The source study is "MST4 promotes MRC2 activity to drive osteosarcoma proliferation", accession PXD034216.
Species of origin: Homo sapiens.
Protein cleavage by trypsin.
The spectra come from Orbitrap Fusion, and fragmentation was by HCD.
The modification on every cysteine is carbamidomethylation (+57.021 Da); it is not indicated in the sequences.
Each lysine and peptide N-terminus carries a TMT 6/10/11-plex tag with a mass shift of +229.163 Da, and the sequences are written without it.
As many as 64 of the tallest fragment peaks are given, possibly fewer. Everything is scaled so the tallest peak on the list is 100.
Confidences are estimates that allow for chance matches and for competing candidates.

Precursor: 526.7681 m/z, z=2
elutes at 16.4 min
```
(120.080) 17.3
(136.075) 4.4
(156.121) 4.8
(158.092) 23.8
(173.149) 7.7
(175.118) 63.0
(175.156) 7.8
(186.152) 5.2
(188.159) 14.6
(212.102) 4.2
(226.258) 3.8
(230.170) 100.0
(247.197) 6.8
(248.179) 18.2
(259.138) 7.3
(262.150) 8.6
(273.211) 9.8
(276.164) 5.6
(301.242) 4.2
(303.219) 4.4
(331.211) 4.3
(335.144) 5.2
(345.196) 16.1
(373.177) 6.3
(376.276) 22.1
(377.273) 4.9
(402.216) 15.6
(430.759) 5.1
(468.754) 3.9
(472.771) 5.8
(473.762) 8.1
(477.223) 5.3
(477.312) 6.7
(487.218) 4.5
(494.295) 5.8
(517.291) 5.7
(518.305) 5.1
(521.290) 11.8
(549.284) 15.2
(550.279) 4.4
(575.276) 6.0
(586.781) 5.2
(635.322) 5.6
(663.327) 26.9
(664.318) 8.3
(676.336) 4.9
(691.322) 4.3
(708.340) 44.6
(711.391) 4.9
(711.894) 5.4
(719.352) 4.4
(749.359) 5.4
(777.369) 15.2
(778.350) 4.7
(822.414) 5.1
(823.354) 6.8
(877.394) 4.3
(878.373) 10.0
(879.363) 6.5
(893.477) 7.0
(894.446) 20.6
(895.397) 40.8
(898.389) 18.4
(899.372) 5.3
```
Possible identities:
1. DGFNNTR (prob. 99%)
Chemical formula: C41[13C]4H70N13[15N]O15
Calculated mass: 1051.5250 Da
Mass error: -3.1 ppm
Explained intensity: 49%
Cleavages seen: 6 of 6
Source protein: Zinc finger protein 106 (ZNF106, Q9H2Y7)
Taxon: Homo sapiens
Observed mass: 1051.522 Da
Peak identities: 230.170 = intact tag | 175.118 = y1 | 708.340 = y6 | 663.327 = b4 | 158.092 = y1-NH3 | 120.080 = immonium F | 345.196 = b1 | 402.216 = b2 | 777.369 = b5 | 549.284 = b3 | 521.290 = a3 | 259.138 = y2-NH3 | 373.177 = y3-NH3 | 276.164 = y2 | 487.218 = y4-NH3